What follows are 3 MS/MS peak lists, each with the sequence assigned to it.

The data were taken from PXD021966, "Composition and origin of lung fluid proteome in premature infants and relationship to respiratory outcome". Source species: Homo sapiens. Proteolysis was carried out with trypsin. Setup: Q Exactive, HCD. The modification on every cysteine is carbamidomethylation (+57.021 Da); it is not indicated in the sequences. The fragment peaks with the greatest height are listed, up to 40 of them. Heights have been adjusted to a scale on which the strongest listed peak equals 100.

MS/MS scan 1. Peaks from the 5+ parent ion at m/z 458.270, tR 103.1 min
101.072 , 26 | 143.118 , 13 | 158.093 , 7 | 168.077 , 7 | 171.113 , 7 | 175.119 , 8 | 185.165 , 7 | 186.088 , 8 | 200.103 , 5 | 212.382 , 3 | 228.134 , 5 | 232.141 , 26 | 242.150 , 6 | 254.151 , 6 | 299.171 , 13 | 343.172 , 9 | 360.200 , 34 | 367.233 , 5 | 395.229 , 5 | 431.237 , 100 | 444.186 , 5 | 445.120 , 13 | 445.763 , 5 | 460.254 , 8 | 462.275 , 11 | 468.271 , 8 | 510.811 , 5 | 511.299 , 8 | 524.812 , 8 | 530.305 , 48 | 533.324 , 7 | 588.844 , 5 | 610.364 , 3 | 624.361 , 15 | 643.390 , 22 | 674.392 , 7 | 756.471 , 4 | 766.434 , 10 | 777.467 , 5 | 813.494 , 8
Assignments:
175.119 y1
232.141 y2
360.200 y3
431.237 y4
530.305 y5
643.390 y6
756.471 y7
813.494 y8
777.467 b7
468.271 b9^2
524.812 b10^2
588.844 b11^2
624.361 b12^2
766.434 b15^2
158.093 y1-NH3
343.172 y3-NH3
143.118 int AV-CO
171.113 int AV
186.088 int QG
200.103 int QA
228.134 int VQ
242.150 int LQ
299.171 int QAV
101.072 immonium Q
Top candidate: LDAHKVLSALQAVQGLLVAQGR (confident)
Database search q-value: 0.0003
Taxon: Homo sapiens
Neutral mass: 2286.314 Da
Stretches of unproven order: L1-L7, S8-A9, V13-Q14

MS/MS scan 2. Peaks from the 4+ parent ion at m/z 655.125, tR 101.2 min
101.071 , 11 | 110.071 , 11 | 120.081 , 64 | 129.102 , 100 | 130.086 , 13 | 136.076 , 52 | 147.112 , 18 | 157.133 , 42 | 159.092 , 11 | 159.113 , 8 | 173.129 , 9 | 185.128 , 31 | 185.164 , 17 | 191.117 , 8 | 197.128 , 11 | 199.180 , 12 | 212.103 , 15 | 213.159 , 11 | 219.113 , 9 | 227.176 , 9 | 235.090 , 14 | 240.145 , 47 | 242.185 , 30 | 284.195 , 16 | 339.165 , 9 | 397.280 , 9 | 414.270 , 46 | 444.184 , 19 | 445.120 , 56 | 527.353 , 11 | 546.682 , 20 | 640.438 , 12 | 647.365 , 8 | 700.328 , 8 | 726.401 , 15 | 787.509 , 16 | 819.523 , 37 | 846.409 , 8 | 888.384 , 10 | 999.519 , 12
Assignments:
147.112 y1
159.113 y3^2
414.270 y4
527.353 y5
640.438 y6
787.509 y7
819.523 y15^2
546.682 y15^3
212.103 b2
129.102 y1-H2O
130.086 y1-NH3
242.185 y2-H2O
284.195 int VLA
120.081 immonium F
136.076 immonium Y
Top candidate: NPNGYSFSIPVKVLADKFIIPGLK (probable)
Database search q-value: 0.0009
Taxon: Homo sapiens
Neutral mass: 2616.471 Da
Stretches of unproven order: N1-P2, N3-I9, P10-K17, G22-L23

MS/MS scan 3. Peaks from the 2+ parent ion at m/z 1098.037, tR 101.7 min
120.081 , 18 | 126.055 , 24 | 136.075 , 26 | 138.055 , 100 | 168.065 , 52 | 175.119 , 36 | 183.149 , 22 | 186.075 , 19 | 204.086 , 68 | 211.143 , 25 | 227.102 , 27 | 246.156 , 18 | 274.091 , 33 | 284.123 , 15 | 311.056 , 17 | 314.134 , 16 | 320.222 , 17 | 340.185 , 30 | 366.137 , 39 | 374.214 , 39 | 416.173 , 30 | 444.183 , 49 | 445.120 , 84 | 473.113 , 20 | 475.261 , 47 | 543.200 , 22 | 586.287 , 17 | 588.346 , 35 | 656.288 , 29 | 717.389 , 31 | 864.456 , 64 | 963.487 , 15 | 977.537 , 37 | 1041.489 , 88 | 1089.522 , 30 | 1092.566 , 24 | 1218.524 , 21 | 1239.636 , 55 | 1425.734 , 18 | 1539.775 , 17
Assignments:
175.119 y1
246.156 y2
374.214 y4
475.261 y5
588.346 y6
717.389 y7
864.456 y8
977.537 y9
1092.566 y10
1239.636 y11
1425.734 y13
1539.775 y14
1041.489 y20^2
211.143 b2
340.185 b3
656.288 b7
1218.524 b12
183.149 a2
1089.522 p-NH3^2
227.102 int PE
314.134 int PES
416.173 int DNSV
543.200 int PESGGD
120.081 immonium F
Top candidate: IPESGGDNSVFDIFELTGAAR (confident)
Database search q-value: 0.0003
Taxon: Homo sapiens
Neutral mass: 2194.059 Da
Stretches of unproven order: S4-D7, S9-V10, G18-A19